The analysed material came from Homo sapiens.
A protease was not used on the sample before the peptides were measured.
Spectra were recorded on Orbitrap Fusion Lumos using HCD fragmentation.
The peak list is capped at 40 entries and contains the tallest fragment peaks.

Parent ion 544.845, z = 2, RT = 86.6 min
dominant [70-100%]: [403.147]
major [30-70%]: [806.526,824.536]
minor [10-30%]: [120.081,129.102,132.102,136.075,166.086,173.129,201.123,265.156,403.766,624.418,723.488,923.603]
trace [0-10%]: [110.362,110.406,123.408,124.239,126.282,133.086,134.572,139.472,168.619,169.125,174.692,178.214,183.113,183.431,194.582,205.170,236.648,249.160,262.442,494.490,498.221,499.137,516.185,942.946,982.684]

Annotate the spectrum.
166.086 y1, 265.156 y2, 624.418 b5, 723.488 b6, 824.536 b7, 923.603 b8, 806.526 b7-18, 403.766 b7-18(2+), 173.129 internal VT-28, 183.113 internal VT-18, 201.123 internal VT, 120.081 imm F

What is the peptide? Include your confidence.
QRLLLVTVF 98%

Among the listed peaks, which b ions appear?
b5, b6, b7 and b8.

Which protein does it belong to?
Probable E3 ubiquitin-protein ligase HERC1 (HERC1, Q15751), residues 1751 to 1759.

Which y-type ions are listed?
y1 and y2.